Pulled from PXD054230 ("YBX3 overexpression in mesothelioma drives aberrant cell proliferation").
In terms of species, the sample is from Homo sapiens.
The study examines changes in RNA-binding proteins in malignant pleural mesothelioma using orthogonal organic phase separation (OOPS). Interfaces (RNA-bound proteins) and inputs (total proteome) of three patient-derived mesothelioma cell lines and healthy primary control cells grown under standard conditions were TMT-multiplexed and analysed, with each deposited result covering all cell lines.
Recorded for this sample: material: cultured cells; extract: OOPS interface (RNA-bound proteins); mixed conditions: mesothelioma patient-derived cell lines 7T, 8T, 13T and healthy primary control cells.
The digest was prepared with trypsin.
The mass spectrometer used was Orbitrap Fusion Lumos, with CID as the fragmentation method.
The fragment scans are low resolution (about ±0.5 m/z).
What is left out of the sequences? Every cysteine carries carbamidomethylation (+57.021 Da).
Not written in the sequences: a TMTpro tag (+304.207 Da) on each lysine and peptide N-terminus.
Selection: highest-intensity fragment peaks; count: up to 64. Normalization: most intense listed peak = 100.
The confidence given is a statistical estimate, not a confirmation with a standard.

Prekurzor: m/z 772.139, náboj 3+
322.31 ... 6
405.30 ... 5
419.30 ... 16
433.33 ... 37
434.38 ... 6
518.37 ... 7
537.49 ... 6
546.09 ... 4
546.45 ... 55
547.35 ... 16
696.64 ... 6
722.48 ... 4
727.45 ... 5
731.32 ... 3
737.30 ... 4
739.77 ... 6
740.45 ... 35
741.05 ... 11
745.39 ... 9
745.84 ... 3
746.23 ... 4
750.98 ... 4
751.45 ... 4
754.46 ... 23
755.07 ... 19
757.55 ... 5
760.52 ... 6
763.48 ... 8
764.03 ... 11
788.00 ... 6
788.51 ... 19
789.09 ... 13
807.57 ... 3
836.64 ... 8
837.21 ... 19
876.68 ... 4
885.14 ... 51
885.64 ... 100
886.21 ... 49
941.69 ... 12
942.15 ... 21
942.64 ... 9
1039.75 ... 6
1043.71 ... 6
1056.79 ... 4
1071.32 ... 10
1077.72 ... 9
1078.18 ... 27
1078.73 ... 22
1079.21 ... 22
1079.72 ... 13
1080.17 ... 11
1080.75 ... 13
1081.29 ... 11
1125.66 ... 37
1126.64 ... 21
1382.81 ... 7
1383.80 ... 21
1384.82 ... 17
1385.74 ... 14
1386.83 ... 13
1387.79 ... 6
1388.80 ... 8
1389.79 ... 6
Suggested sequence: QLPPPPPPIPPPRPLIQR
Conf.: very likely
Alternative assignments: none in contention
Mods: only the fixed ones | Chemical formula: C104[13C]7H181N27[15N]2O24 | Theoretical neutral mass: 2313.4010 Da | Explained intensity: 26% | Backbone bonds with an ion: 5 of 17 | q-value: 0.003 | Measured neutral mass: 2313.395 Da | Order taken from the database: P6-I9, P10-R18
Peak labels:
322.31 ... 6 = ?
405.30 ... 5 = a1
419.30 ... 16 = b5++
433.33 ... 37 = b1
434.38 ... 6 = b1 13C
518.37 ... 7 = a2
537.49 ... 6 = y9++
546.09 ... 4 = ?
546.45 ... 55 = b2
547.35 ... 16 = b2 13C
696.64 ... 6 = ?
722.48 ... 4 = b4-H2O
727.45 ... 5 = ?
731.32 ... 3 = ?
737.30 ... 4 = ?
739.77 ... 6 = y13++
740.45 ... 35 = b4
741.05 ... 11 = ?
745.39 ... 9 = ?
745.84 ... 3 = ?
746.23 ... 4 = ?
750.98 ... 4 = ?
751.45 ... 4 = ?
754.46 ... 23 = ?
755.07 ... 19 = ?
757.55 ... 5 = ?
760.52 ... 6 = ?
763.48 ... 8 = ?
764.03 ... 11 = ?
788.00 ... 6 = y14++
788.51 ... 19 = ?
789.09 ... 13 = ?
807.57 ... 3 = ?
836.64 ... 8 = ?
837.21 ... 19 = ?
876.68 ... 4 = ?
885.14 ... 51 = y16++
885.64 ... 100 = ?
886.21 ... 49 = ?
941.69 ... 12 = ?
942.15 ... 21 = ?
942.64 ... 9 = ?
1039.75 ... 6 = ?
1043.71 ... 6 = ?
1056.79 ... 4 = ?
1071.32 ... 10 = ?
1077.72 ... 9 = ?
1078.18 ... 27 = ?
1078.73 ... 22 = ?
1079.21 ... 22 = ?
1079.72 ... 13 = ?
1080.17 ... 11 = ?
1080.75 ... 13 = ?
1081.29 ... 11 = ?
1125.66 ... 37 = ?
1126.64 ... 21 = ?
1382.81 ... 7 = ?
1383.80 ... 21 = ?
1384.82 ... 17 = ?
1385.74 ... 14 = ?
1386.83 ... 13 = ?
1387.79 ... 6 = ?
1388.80 ... 8 = ?
1389.79 ... 6 = ?